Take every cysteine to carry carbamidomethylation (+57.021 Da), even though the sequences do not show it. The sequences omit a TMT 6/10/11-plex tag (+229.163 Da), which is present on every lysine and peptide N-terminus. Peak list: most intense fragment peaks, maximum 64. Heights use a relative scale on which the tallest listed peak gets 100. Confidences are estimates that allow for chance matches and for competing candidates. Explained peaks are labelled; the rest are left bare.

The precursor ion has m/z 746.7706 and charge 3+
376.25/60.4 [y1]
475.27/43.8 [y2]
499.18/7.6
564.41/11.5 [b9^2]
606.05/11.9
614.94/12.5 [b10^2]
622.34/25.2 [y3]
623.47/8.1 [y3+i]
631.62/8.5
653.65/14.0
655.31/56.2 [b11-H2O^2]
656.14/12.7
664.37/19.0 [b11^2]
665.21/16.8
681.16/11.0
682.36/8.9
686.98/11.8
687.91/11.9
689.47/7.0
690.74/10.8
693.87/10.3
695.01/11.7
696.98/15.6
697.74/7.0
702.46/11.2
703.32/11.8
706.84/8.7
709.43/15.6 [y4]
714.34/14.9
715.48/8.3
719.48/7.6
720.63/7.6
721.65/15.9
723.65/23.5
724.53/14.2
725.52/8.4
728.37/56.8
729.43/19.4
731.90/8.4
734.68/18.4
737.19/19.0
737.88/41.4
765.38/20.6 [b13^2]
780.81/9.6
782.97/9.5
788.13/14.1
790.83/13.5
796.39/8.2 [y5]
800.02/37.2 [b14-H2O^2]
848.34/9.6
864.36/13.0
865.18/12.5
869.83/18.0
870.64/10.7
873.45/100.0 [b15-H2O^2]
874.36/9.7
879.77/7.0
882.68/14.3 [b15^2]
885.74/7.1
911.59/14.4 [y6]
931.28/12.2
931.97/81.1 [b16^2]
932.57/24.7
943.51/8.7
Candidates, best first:
1. VAVVITSDITVDSSFVK (confidence 90%)
Modified residues: only the fixed ones
Monoisotopic mass: 2237.2924 Da
Precursor mass error: -1.1 ppm
Backbone bonds with an ion: 8 of 16
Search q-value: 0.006
Species: Rattus norvegicus
Neutral mass: 2237.290 Da

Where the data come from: Taxon: Rattus norvegicus. Sample details: strain: Han Wistar (RjHan:WI); time: 12 weeks on diet; diet: CDAA and CSAA animals mixed in one TMT plex. Proteolytic enzyme: trypsin. Fragmentation by CID; spectra measured on Orbitrap Fusion Lumos. Fragments were measured at unit resolution, so match them within 0.5 m/z.